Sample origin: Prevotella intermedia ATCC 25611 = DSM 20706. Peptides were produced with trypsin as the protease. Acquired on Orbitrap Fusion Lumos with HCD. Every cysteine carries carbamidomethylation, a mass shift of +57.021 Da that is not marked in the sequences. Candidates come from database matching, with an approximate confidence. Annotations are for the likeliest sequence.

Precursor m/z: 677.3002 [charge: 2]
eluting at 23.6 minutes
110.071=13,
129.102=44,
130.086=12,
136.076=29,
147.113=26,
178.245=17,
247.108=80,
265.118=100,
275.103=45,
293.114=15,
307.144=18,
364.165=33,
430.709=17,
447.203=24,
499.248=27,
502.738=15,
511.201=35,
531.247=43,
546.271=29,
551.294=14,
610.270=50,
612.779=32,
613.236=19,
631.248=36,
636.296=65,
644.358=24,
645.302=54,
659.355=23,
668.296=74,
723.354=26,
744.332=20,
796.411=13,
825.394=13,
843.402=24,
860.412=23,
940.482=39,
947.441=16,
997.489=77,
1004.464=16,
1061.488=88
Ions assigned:
y1 +K 147.113
y2 +C 307.144
y3 +G 364.165
y4 +M[Oxidation] 511.201
y5 +V 610.270
y6 +I 723.354
y7 +H 860.412
y7 2+ 430.709
y8 +S 947.441
y9 +G 1004.464
y9 2+ 502.738
y10 +G 1061.488
y10 2+ 531.247
y11 2+ +Y 612.779
b2 +[Acetyl]-SY 293.114
b6 631.248
b7 +I 744.332
b8 +V 843.402
y1-H2O 129.102
y1-NH3 130.086
y4-CH4SO 447.203
y5-CH4SO 546.271
y6-CH4SO 659.355
y7-CH4SO 796.411
y10-CH4SO 997.489
y10-CH4SO 2+ 499.248
b2-H2O 275.103
b6-H2O 613.236
b8-H2O 825.394
a2 265.118
parent-CH4SO 2+ 645.302
parent-H2O 2+ 668.296
imm. H 110.071
imm. Y 136.076
Best candidate: [Acetyl]-SYGGSHIVM[Oxidation]GCK
Confidence: good
Chemical formula: C56H88N16O19S2 | Monoisotopic mass: 1352.5853 Da | Bonds covered: 11 of 11 | Precursor neutral mass: 1352.586 Da | Order not fixed by the main ion series: none